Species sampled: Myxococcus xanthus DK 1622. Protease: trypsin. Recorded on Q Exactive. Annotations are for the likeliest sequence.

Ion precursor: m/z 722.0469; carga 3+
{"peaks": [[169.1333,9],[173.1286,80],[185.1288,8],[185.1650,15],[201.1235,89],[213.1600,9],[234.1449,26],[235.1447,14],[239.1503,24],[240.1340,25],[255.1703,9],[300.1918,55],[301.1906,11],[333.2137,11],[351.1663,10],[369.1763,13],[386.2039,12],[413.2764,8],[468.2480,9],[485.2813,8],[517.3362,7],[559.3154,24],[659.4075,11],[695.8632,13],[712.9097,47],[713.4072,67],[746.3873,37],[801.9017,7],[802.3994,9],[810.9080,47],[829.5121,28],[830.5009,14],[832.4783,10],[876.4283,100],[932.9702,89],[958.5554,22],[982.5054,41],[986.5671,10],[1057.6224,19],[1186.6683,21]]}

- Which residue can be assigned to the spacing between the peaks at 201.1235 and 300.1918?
  That is a gap of 99.0683, so it matches valine (V) (residue mass 99.0684).

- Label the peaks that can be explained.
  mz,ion
485.28,y4
832.48,y7 +PLH
559.32,y9^2 +RE
695.86,y12^2 +SAD
746.39,y13^2 +T
810.91,y14^2 +E
876.43,y15^2 +M
932.97,y16^2 +L
982.51,y17^2 +V
201.12,b2 +SL
300.19,b3 +V
413.28,b4 +L
801.90,y14-H2O^2
802.40,y14-NH3^2
173.13,a2
185.17,LV-CO internal
213.16,LV internal

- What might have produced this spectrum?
  SLVLMETSADREPLHNVPR (very high, 99%)

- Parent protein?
  Hydrolase, alpha/beta fold family (MXAN_7232, Q1CW78), residues 114 to 132.